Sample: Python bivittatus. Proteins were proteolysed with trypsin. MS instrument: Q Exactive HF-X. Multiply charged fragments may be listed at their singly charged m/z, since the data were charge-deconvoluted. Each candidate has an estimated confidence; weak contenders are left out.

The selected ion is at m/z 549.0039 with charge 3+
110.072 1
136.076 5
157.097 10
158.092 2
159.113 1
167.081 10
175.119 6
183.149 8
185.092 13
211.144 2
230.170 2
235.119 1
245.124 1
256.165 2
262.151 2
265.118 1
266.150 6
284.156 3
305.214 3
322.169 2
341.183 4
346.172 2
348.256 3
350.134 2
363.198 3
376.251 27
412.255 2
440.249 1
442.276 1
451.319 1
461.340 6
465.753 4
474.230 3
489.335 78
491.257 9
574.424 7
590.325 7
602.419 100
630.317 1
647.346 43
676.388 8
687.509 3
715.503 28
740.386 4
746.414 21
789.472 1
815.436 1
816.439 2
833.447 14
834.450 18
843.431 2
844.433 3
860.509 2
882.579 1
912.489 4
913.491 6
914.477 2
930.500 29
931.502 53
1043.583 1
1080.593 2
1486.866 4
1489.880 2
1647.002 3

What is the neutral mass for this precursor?
Multiplying (m/z − 1.00728) by 3 gives a neutral mass of 1643.990 Da.

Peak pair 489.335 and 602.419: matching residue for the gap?
The difference is 113.084, which corresponds to leucine or isoleucine (L/I), residue mass 113.084.

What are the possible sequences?
[+304.2071]-AIIIPSVGVQTSR
Probability: 99%

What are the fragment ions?
internal VG = 157.097 | y1-NH3 = 158.092 | internal PS-H2O = 167.081 | y1 = 175.119 | internal IP-CO = 183.149 | internal PS = 185.092 | internal IP = 211.144 | y2-NH3 = 245.124 | internal VGV = 256.165 | y2 = 262.151 | tag ion = 305.214 | internal PSVG = 341.183 | y3-NH3 = 346.172 | a1 = 348.256 | y3 = 363.198 | b1 = 376.251 | internal PSVGV = 440.249 | a2 = 461.340 | y9++ = 465.753 | y4-NH3 = 474.230 | b2 = 489.335 | y4 = 491.257 | a3 = 574.424 | y5 = 590.325 | b3 = 602.419 | y6-NH3 = 630.317 | y6 = 647.346 | a4 = 687.509 | b4 = 715.503 | y7 = 746.414 | y8-H2O = 815.436 | y8 = 833.447 | y9-H2O = 912.489 | y9 = 930.500 | y10 = 1043.583

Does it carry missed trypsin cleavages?
None were missed.

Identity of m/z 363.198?
The m/z 363.198 peak is y3, meaning the last 3 residues (TSR), charge 1+.

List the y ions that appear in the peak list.
y1, y2, y3, y4, y5, y6, y7, y8, y9 and y10.

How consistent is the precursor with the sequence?
Calculation gives m/z 549.0038, hence an error of +0.2 ppm.